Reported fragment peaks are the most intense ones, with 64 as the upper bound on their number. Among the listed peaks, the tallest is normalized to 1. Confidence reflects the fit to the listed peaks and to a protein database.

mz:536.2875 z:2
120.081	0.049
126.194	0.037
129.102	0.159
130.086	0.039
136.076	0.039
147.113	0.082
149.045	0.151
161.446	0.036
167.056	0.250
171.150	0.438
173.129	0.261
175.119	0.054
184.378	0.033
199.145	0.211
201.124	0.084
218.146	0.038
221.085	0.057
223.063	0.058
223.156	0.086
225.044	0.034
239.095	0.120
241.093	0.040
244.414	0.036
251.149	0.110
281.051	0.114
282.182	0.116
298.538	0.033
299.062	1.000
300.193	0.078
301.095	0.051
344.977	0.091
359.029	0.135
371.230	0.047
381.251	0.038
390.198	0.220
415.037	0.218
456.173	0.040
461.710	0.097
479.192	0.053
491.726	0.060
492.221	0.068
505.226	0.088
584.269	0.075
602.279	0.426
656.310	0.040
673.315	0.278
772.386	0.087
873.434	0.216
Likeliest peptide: VVTVAPDGGEK
Match probability: 99%
Modifications: none
Formula: C46H78N12O17
Calculated mass: 1070.5608 Da
Mass error: -0.3 ppm
Share of listed intensity explained: 43%
Neutral mass: 1070.560 Da
Residues the ladder does not order: G8-E10
Fragment ions: 129.10 [y1-H2O] | 130.09 [y1-NH3] | 147.11 [y1] | 171.15 [a2] | 199.15 [b2] | 282.18 [b3-H2O] | 300.19 [b3] | 371.23 [internal VTVA] | 381.25 [b4-H2O] | 390.20 [y4] | 456.17 [internal PDGGE] | 505.23 [y5] | 584.27 [y6-H2O] | 602.28 [y6] | 673.32 [y7] | 772.39 [y8] | 873.43 [y9]

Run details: The sample: organism: Clostridium kluyveri-dominated enrichment culture; material: cell pellet; medium: mineral medium. The protein sample was treated with trypsin for digestion. Acquisition: HCD on Q Exactive.